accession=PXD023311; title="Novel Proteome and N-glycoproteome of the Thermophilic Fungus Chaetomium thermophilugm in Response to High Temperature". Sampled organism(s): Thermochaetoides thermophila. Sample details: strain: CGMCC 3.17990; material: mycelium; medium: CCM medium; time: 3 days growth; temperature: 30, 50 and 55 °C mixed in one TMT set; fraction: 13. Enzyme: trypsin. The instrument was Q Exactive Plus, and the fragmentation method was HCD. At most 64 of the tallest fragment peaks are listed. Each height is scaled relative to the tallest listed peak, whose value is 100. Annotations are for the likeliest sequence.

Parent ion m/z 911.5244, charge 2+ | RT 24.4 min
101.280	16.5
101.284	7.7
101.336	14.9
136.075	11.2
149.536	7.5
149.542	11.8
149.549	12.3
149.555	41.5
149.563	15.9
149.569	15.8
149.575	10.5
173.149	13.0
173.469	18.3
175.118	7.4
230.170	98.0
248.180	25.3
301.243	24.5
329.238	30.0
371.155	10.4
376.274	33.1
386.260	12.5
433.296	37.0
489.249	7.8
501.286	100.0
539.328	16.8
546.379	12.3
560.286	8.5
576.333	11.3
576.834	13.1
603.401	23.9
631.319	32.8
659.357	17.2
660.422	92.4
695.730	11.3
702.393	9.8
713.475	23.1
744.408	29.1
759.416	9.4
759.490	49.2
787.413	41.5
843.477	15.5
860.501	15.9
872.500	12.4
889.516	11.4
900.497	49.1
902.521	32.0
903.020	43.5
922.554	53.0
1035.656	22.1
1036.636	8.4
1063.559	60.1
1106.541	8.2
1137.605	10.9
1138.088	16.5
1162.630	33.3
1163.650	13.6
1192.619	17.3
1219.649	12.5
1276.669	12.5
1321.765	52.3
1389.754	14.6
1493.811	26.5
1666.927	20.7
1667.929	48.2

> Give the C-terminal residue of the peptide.
It is lysine (K).

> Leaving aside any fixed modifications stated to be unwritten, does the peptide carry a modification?
Yes, record a TMT 6/10/11-plex tag on the N-terminus and a TMT 6/10/11-plex tag on K14.

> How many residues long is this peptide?
Residues: 14.

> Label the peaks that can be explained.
{"136.075": "immonium Y", "230.170": "cleaved tag", "301.243": "a1", "329.238": "b1", "376.274": "y1", "386.260": "b2", "433.296": "y2", "501.286": "b3", "546.379": "y3", "603.401": "y4", "659.357": "b5", "660.422": "y5", "759.416": "a6", "759.490": "y6", "787.413": "b6", "872.500": "a7", "900.497": "b7", "902.521": "precursor-H2O^2", "903.020": "precursor-NH3^2", "922.554": "y7", "1063.559": "b8", "1162.630": "b9", "1219.649": "b10", "1276.669": "b11", "1321.765": "y11", "1389.754": "b12", "1493.811": "y13"}

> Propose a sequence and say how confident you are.
(tmt)-VGDGTQLYVGGLGK(tmt)
Probability: 99%
Not ruled out: none in contention